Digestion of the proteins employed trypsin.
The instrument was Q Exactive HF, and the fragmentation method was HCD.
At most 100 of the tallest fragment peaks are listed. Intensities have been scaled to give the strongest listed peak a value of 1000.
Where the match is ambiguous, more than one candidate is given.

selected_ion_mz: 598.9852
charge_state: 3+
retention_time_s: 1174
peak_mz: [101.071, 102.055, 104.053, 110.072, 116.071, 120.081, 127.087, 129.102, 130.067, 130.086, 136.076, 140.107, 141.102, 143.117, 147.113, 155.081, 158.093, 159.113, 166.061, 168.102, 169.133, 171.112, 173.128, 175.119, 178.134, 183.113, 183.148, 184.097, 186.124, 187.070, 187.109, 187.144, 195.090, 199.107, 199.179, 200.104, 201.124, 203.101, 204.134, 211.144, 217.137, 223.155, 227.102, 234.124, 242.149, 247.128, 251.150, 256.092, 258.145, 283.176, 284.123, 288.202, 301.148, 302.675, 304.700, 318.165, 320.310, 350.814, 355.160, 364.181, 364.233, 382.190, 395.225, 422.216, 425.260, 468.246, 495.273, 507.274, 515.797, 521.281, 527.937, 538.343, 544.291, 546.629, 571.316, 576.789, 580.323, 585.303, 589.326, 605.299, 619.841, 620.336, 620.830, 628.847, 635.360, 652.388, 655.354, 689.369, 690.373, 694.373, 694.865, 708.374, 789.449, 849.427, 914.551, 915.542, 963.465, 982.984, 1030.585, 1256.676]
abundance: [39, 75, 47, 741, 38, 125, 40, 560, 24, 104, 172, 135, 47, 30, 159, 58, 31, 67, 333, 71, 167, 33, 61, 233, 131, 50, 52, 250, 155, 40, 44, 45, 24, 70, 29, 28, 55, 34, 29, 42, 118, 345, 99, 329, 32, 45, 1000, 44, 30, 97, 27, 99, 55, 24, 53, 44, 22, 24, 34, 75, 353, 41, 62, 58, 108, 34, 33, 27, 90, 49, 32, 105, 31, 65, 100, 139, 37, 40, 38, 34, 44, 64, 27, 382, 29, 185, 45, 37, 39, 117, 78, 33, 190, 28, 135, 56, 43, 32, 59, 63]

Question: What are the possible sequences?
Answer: LHLMPEGK[+100.0160]HNLHLR
Confidence: 99%

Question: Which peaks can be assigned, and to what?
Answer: y1 +R 175.119; y2 +L 288.202; y3 +H 425.260; y4 +L 538.343; y5 +N 652.388; y6 +H 789.449; y6 2+ 395.225; b2 +LH 251.150; b3 +L 364.233; b4 +M 495.273; y1-NH3 158.093; y5-NH3 635.360; a2 223.155; internal PEG 284.123; internal HLM 382.190; E immonium 102.055; M immonium 104.053; H immonium 110.072

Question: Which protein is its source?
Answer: Serine hydrolase BPHL (Bphl, Q8R164), residues 264 to 277.